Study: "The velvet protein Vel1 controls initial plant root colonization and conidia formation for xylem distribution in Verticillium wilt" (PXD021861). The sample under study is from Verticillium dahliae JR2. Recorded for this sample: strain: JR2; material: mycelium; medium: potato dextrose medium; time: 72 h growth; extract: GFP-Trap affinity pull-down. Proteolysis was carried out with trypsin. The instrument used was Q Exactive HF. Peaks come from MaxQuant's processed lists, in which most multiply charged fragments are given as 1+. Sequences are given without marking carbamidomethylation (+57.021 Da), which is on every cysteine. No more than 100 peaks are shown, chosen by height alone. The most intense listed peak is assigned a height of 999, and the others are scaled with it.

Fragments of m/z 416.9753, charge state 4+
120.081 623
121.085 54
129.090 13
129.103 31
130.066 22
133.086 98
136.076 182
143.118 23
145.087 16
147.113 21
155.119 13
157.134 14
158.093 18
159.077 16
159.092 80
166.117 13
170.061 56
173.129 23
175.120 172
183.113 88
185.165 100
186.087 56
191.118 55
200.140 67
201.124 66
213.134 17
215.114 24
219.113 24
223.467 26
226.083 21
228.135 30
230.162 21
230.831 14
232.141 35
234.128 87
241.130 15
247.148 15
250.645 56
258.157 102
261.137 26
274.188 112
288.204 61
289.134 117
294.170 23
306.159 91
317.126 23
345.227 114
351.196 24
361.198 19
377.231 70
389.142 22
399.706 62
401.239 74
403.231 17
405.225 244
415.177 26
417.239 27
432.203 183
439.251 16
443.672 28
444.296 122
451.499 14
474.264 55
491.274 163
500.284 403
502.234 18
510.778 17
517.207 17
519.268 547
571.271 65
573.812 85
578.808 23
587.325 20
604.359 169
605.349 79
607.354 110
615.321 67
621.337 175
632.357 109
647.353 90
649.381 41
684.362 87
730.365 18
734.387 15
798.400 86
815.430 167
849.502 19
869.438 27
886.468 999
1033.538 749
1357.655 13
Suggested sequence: RTFNLFANLRPCR
ID confidence: confident
PTMs: only the fixed ones | Error: -0.5 ppm | Observed mass: 1663.872 Da
Peak assignments:
y1: 175.120
y3: 432.203
y5(2+): 351.196
y6: 815.430
y7: 886.468
y8: 1033.538
y9(2+): 573.812
b2: 258.157
b3: 405.225
b4: 519.268
b5: 632.357
y1-17: 158.093
y3-17: 415.177
y4-17: 571.271
y5-17: 684.362
y6-17: 798.400
y6-17(2+): 399.706
y7-17: 869.438
b2-17: 241.130
b4-17: 502.234
b5-17: 615.321
a2: 230.162
a3: 377.231
a4: 491.274
a5: 604.359
int AN: 186.087
int FA-28: 191.118
int NL-28: 200.140
int FA: 219.113
int NL: 228.135
imm. F: 120.081
imm. F M+1: 121.085